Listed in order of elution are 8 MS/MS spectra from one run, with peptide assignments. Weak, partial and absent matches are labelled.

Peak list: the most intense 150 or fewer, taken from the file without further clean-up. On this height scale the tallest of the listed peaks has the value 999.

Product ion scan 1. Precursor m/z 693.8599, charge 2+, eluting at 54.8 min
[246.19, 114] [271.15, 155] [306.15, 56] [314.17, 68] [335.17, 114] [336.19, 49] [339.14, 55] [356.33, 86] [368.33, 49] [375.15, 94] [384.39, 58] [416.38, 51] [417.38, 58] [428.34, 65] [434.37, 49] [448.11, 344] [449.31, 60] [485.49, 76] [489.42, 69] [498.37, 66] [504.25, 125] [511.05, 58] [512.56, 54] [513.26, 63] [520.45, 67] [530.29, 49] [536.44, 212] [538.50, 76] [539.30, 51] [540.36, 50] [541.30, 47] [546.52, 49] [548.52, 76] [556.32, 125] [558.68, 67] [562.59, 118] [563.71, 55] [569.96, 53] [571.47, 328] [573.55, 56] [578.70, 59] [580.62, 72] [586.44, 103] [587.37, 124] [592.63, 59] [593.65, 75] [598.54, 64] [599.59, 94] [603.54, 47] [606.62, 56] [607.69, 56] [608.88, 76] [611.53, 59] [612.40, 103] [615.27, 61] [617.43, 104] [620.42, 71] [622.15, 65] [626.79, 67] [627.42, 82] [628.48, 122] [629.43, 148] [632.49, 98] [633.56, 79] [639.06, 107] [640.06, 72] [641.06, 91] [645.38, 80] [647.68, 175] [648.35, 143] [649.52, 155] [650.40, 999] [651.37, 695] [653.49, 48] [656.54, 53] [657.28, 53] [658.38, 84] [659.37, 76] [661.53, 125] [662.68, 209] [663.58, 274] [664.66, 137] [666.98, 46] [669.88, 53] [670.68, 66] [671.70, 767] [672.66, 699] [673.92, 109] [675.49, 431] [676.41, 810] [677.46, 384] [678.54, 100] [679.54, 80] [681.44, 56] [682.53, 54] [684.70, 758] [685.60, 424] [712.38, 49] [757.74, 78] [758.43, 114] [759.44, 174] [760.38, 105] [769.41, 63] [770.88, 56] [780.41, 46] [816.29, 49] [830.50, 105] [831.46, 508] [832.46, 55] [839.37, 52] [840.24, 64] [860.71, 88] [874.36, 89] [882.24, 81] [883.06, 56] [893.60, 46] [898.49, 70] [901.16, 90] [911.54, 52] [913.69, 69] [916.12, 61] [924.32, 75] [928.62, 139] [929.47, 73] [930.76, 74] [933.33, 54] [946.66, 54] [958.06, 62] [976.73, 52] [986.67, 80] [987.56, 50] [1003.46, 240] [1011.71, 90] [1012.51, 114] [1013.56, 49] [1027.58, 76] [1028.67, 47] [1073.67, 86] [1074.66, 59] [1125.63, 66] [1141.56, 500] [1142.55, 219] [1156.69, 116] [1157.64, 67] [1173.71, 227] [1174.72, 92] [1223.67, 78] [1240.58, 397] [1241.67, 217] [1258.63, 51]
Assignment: (+57.02)-GVGLGDRWNEVK [fair, 70%] / none of these [speculative, 30%]
Observed mass: 1385.705 Da
Fragment assignments:
684.70 parent-H2O++
831.46 y6+
1141.56 b10+
675.49 y5+
1240.58 b11+
571.47 b10++
1003.46 y8+
1173.71 y10+
1142.55 b10+ isotope
1241.67 b11+ isotope
271.15 b3+
556.32 b6+
587.37 y10++
1012.51 b9+
246.19 y2+
375.15 y3+
1174.72 y10+ isotope
356.33 a4+
1223.67 b11-NH3+
898.49 b8+
489.42 y4+
832.46 y6+ isotope
1013.56 b9+ isotope
712.38 b7+

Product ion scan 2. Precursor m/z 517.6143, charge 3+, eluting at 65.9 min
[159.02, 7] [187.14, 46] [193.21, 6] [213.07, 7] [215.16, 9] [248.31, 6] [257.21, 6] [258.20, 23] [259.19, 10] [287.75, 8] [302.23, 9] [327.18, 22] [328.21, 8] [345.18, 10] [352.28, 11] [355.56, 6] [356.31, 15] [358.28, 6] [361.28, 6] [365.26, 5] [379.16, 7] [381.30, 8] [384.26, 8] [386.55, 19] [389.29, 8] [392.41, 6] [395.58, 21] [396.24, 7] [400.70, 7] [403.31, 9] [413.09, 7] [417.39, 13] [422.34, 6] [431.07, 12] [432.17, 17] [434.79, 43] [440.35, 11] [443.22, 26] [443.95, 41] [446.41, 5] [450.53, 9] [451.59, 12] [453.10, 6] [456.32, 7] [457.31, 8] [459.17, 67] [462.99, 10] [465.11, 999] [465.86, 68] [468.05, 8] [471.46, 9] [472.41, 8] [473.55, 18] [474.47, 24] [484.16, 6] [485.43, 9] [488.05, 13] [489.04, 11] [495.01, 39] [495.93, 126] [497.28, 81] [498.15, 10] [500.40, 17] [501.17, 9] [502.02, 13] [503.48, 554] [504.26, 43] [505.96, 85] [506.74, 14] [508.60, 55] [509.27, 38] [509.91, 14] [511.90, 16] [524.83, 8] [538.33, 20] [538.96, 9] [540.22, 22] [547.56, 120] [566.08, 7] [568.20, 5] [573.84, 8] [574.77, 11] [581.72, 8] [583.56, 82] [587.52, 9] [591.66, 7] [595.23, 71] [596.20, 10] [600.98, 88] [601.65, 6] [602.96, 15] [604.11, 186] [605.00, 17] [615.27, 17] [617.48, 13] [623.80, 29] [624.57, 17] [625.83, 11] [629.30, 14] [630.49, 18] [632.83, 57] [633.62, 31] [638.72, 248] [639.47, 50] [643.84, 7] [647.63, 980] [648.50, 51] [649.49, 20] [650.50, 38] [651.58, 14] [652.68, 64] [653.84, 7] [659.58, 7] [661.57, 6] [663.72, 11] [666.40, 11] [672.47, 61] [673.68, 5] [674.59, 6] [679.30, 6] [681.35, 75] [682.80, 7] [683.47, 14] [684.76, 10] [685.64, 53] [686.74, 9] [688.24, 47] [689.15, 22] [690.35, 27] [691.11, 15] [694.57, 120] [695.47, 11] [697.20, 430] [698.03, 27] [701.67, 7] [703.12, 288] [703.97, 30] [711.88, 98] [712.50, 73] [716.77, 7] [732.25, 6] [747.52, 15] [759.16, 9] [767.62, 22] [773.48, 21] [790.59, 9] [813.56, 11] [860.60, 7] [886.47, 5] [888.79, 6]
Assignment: (+43.01)-DVSIFRSERGLTK [good, 85%] / none of these [speculative, 15%]
PTMs: carbamylation on the N-terminus | Source protein: Iron-sulfur cluster assembly protein SufB (sufB, O32162) | Protein's organism: Bacillus subtilis | Observed mass: 1549.821 Da
Fragment assignments:
465.11 y12+++
647.63 y11++
697.20 y12++
703.12 b12++
638.72 y11-H2O++ or y11-NH3++
604.11 y10++
547.56 y9++
258.20 b2+
327.18 b3-H2O+

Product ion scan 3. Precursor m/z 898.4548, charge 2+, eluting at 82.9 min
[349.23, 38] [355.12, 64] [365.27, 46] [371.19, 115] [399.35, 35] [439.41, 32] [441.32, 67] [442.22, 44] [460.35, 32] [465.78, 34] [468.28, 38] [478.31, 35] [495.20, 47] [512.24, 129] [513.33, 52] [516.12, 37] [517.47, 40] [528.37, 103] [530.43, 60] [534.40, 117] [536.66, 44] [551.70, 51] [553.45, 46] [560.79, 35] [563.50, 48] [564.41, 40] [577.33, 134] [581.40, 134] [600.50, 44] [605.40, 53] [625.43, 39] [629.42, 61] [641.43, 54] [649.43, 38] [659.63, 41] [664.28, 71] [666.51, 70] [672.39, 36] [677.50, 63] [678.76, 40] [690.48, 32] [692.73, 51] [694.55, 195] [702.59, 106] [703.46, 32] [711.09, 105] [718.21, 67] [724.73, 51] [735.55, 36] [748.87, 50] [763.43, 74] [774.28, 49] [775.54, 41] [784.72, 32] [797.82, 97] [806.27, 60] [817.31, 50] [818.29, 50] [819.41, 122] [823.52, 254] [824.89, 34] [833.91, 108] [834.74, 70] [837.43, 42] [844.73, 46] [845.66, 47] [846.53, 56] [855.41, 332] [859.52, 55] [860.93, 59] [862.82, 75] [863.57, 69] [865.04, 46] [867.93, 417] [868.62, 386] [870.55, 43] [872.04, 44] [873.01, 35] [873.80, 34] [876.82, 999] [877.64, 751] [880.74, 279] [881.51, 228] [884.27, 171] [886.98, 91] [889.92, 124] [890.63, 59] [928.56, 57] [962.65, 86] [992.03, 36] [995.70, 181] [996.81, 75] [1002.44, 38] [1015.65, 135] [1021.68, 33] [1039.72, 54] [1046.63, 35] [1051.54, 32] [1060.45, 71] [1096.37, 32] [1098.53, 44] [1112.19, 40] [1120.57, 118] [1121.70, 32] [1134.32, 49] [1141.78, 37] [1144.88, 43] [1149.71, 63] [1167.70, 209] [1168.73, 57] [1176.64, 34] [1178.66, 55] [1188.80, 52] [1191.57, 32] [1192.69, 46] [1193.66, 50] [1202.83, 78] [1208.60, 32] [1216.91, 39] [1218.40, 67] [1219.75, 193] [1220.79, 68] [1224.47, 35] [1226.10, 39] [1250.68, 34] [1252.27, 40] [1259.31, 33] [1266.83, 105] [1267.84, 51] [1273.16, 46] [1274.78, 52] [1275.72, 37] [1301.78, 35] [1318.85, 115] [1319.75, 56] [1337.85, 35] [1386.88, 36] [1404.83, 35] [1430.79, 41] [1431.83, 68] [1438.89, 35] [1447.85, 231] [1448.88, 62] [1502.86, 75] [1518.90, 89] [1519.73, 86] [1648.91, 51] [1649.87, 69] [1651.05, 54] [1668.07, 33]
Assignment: (+43.01)-SVQTAVGDRYVVEAMK [fair, 65%] / none of these [speculative, 35%]
Observed mass: 1794.895 Da
Fragment assignments:
1447.85 b13+
1167.70 y10+
1219.75 b11+
995.70 y8+
577.33 y5+
512.24 b5-H2O+
1120.57 b10+
1318.85 b12+
1266.83 y11+
711.09 y13-H2O++
1518.90 b14+
1519.73 b14+ isotope
996.81 y8+ isotope
1649.87 b15+
1220.79 b11+ isotope
441.32 b4-H2O+
1149.71 y10-H2O+
1448.88 b13+ isotope
629.42 b6+
530.43 b5+
1168.73 y10+ isotope
1651.05 b15+ isotope
1648.91 y15-NH3+
1267.84 y11+ isotope
1430.79 b13-NH3+
349.23 y3+
478.31 y4+
1438.89 y13+
1337.85 y12+
1301.78 b12-NH3+
460.35 y4-H2O+
1121.70 b10+ isotope

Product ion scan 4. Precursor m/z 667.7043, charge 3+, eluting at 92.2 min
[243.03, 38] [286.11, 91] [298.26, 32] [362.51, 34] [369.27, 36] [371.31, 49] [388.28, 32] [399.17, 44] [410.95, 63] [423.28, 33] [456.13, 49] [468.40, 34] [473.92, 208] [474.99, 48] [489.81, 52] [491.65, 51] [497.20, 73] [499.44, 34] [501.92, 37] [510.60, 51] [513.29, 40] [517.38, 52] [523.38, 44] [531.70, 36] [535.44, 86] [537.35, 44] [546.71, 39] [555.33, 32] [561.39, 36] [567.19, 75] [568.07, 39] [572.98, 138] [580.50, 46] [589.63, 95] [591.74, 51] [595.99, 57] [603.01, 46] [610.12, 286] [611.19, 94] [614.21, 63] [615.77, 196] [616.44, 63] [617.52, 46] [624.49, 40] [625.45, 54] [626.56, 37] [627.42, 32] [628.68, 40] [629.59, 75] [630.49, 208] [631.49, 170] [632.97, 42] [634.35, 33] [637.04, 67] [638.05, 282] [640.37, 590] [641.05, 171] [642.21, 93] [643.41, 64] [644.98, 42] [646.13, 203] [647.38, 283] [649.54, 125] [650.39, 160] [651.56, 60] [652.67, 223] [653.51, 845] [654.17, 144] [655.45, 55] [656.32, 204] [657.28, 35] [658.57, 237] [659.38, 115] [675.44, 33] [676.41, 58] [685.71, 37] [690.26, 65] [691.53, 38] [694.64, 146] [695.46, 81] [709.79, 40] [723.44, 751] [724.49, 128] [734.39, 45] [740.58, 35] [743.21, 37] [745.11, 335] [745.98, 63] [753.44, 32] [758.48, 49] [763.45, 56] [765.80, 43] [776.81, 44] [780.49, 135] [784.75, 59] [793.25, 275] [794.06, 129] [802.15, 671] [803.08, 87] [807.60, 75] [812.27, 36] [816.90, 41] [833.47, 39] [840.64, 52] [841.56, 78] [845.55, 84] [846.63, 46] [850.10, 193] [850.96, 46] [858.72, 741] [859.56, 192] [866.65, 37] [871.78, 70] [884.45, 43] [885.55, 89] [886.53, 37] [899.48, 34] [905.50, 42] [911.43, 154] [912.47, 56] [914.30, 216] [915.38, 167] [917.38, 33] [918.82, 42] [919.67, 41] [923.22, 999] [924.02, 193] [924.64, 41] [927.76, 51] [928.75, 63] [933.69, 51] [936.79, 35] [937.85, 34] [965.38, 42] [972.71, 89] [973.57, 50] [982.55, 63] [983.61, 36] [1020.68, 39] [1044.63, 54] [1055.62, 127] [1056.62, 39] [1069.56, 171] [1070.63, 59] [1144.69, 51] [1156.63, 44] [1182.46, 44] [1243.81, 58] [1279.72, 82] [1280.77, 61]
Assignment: (+43.01)-IELNTLGRDTSKLEQIK [fair, 80%] / none of these [speculative, 20%]
Observed mass: 2000.091 Da
Fragment assignments:
923.22 y16++
858.72 y15++
802.15 y14++
745.11 y13++
638.05 y11++
630.49 y5+
473.92 y8++
615.77 y16+++
694.64 y12++
572.98 y15+++
1055.62 b9+
286.11 b2+
845.55 y7+
517.38 y4+
758.48 y6+
846.63 y7+ isotope
399.17 b3+
1156.63 b10+
513.29 b4+
1056.62 b9+ isotope
388.28 y3+

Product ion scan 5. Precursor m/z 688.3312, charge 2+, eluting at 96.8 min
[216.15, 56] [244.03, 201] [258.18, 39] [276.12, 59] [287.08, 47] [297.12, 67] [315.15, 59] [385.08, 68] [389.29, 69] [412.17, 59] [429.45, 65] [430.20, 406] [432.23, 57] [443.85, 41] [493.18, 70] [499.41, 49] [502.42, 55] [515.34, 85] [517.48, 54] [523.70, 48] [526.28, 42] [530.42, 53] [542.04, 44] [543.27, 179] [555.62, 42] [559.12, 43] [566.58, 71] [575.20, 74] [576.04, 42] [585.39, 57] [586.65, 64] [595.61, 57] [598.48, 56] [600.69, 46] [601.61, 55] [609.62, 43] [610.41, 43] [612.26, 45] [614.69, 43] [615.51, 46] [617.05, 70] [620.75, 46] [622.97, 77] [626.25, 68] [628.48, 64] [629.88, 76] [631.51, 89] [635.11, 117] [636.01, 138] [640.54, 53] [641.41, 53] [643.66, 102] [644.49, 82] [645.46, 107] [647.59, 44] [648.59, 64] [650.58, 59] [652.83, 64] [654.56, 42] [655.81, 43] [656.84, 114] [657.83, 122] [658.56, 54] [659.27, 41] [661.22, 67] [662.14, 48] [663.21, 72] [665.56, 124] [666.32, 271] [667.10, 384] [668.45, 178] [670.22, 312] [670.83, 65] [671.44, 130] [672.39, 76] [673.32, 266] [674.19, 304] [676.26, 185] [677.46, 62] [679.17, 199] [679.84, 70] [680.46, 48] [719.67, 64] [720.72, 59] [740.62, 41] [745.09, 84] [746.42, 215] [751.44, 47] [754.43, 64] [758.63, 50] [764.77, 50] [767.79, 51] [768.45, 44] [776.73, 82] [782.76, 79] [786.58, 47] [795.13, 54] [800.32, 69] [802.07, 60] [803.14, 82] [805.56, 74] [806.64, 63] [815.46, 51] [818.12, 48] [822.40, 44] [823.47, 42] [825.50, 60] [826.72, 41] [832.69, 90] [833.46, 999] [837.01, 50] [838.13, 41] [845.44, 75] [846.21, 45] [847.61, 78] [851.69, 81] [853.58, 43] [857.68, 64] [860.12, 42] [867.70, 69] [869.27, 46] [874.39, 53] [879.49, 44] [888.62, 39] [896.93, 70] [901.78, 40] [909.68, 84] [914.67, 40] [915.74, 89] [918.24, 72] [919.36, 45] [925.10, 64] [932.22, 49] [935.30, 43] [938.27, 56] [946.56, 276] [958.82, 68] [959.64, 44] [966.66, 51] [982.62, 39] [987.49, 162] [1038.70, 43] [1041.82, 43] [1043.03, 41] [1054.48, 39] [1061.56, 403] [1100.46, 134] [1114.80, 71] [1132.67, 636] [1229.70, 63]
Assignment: (+57.02)-DAADISDELLEK [fair, 70%] / none of these [speculative, 30%]
Observed mass: 1374.648 Da
Fragment assignments:
833.46 y7+
1132.67 y10+
430.20 b4+
1061.56 y9+
946.56 y8+
746.42 y6+
244.03 b2+
679.17 parent-H2O++
543.27 b5+
987.49 b9+
1100.46 b10+
631.51 y5+
515.34 a5+
389.29 y3+
297.12 b3-H2O+
276.12 y2+
412.17 b4-H2O+
315.15 b3+
216.15 a2+
502.42 y4+
874.39 b8+
815.46 y7-H2O+
612.26 b6-H2O+
258.18 y2-H2O+

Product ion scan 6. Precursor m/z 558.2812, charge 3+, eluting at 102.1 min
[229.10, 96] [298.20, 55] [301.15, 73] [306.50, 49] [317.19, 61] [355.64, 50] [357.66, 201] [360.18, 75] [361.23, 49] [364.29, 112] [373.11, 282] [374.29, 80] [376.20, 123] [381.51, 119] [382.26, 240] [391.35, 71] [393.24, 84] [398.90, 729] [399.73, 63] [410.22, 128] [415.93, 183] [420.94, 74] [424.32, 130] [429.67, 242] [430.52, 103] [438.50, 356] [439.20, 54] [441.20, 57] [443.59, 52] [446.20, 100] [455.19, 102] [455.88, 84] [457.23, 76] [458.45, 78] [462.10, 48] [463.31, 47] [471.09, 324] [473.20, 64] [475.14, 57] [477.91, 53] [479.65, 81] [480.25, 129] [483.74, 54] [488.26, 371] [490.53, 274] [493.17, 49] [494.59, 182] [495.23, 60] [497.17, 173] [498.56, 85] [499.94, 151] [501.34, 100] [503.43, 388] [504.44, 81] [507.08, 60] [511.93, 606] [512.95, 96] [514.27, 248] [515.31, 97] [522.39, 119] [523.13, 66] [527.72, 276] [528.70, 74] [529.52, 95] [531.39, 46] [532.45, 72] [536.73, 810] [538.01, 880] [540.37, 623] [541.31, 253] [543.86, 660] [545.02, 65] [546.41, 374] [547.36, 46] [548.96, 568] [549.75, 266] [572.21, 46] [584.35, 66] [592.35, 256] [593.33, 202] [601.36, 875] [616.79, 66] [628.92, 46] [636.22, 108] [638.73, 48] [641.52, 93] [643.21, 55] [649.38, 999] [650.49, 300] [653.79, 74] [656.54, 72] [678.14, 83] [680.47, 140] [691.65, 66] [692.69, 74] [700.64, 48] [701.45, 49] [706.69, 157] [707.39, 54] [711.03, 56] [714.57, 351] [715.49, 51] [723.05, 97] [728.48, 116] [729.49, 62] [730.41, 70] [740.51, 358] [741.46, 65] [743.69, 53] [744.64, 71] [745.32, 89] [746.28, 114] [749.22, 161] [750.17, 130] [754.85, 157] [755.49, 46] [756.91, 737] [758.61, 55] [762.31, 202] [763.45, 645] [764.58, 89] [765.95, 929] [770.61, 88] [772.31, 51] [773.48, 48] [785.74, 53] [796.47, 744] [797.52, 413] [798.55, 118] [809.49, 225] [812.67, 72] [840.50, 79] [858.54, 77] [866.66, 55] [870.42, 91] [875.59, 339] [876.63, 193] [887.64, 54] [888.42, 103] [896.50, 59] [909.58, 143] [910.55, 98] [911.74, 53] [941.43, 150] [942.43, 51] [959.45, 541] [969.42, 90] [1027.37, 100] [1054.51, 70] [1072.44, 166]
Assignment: (+43.01)-VGDDHYGTAILNNLK [good, 85%] / none of these [speculative, 15%]
PTMs: carbamylation on the N-terminus | Source protein: Ribokinase (rbsK, P36945) | Protein's organism: Bacillus subtilis | Observed mass: 1671.822 Da
Fragment assignments:
765.95 y14++
601.36 y5+
536.73 b10++
959.45 b9+
488.26 y4+
714.57 y6+
1072.44 b10+
480.25 b9++
888.42 b8+
393.24 y7++
730.41 b6+
715.49 y6+ isotope

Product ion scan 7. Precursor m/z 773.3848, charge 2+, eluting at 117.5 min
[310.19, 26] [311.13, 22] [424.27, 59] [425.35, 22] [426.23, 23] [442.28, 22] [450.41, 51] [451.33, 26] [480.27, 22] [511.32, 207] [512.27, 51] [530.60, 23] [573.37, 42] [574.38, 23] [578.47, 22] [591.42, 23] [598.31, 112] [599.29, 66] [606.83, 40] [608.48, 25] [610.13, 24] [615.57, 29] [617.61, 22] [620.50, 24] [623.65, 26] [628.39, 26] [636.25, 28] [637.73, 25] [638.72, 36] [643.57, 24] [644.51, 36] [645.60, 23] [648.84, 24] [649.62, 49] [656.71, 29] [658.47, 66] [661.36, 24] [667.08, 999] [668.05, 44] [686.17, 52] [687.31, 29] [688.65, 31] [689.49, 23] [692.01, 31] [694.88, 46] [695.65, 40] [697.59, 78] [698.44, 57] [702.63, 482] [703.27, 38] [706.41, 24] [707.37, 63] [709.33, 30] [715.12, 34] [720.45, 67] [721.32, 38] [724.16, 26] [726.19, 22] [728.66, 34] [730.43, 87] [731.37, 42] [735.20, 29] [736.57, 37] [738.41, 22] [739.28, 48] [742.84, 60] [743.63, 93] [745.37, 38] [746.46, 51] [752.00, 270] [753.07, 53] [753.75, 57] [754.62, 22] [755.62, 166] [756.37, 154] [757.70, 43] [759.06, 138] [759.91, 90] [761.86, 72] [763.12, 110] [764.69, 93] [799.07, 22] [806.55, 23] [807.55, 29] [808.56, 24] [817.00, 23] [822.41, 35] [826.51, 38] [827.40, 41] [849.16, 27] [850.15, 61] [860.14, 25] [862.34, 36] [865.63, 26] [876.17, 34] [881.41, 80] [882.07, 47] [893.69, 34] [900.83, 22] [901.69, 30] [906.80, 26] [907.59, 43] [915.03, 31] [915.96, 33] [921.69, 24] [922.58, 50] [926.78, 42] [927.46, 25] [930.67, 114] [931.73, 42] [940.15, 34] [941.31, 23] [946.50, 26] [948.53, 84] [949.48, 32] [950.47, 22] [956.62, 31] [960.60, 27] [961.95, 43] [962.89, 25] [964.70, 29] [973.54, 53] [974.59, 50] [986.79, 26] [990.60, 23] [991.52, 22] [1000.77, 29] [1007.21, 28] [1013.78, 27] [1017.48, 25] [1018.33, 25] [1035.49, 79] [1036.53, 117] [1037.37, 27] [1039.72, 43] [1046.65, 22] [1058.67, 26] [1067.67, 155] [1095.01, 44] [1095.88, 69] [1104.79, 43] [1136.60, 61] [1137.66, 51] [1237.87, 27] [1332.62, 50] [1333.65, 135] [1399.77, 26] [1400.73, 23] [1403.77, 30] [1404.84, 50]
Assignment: (+43.01)-VAPVYFEVSSNYK [good, 90%]
PTMs: carbamylation on the N-terminus | Source protein: Uncharacterized membrane protein YvbJ (yvbJ, O32247) | Protein's organism: Bacillus subtilis | Observed mass: 1544.755 Da
Fragment assignments:
667.08 y11++
702.63 y12++
511.32 y4+
930.67 b8-H2O+
598.31 y5+
764.69 parent-H2O++
948.53 b8+
1035.49 b9+
720.45 b6+
1136.60 y9+
424.27 y3+
973.54 y8+
1137.66 y9+ isotope
512.27 y4+ isotope
573.37 b5+
931.73 b8-H2O+ isotope
721.32 b6+ isotope
826.51 y7+
949.48 b8+ isotope
1403.77 y12+
310.19 y2+
1399.77 b12+
1400.73 b12+ isotope
425.35 y3+ isotope

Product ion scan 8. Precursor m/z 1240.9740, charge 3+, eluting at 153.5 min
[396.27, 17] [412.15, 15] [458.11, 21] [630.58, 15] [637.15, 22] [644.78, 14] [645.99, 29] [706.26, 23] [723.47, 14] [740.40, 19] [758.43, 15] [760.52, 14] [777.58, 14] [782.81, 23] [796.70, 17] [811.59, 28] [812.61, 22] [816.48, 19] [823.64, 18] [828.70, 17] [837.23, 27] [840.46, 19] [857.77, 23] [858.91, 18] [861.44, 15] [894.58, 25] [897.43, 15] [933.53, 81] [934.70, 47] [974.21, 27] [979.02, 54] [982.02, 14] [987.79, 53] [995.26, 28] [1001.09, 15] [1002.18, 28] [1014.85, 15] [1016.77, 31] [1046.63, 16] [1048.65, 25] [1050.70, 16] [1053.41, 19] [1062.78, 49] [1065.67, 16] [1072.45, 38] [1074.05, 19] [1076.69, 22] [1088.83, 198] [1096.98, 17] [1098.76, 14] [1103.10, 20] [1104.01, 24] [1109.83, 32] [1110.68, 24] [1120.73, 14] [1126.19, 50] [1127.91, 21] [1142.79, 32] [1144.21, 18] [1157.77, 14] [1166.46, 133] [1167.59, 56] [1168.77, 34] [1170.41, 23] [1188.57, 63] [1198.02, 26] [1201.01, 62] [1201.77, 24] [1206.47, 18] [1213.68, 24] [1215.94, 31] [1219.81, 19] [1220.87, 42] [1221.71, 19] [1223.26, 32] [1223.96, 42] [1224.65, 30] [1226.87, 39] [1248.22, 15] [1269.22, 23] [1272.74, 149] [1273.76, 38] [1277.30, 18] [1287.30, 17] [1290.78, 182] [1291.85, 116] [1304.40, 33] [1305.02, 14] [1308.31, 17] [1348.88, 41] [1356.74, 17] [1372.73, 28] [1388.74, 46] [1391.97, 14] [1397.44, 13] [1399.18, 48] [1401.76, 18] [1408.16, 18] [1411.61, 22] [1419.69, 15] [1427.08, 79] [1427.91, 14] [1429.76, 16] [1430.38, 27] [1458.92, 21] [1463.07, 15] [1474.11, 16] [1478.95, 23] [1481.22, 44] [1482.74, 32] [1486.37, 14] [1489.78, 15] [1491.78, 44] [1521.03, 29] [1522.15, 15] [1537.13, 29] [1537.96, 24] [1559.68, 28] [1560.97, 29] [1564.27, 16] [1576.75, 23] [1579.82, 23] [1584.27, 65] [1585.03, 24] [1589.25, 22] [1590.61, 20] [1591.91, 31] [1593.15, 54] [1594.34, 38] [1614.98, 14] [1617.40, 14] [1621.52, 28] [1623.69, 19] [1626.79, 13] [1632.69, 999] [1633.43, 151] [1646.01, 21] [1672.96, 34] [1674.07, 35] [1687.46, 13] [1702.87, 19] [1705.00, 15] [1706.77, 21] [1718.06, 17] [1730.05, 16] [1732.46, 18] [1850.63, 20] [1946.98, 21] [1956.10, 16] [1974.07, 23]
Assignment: (+43.01)-DWIPNAEGTSLYIRPFIIATEPFLGVAASHTYK [speculative, 35%] / none of these [fair, 65%]
Observed mass: 3719.900 Da
Fragment assignments:
1632.69 y30++
1088.83 y30+++
1290.78 y12+
1272.74 y12-H2O+
1166.46 y21++
1291.85 y12+ isotope
933.53 y9+
934.70 y9+ isotope
1273.76 y12-H2O+ isotope
1304.40 y23++
1109.83 y20++
1591.91 y15+
706.26 y6+
458.11 b3+

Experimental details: Sample from Bacillus subtilis subsp. subtilis str. 168. Experimental condition: strain: 168 trp+; material: cells; extract: Lys-C digest; method: LTQ Orbitrap Elite, CID. Fragmentation technique: CID. Fragment masses are of low resolution, good to about 0.5 m/z.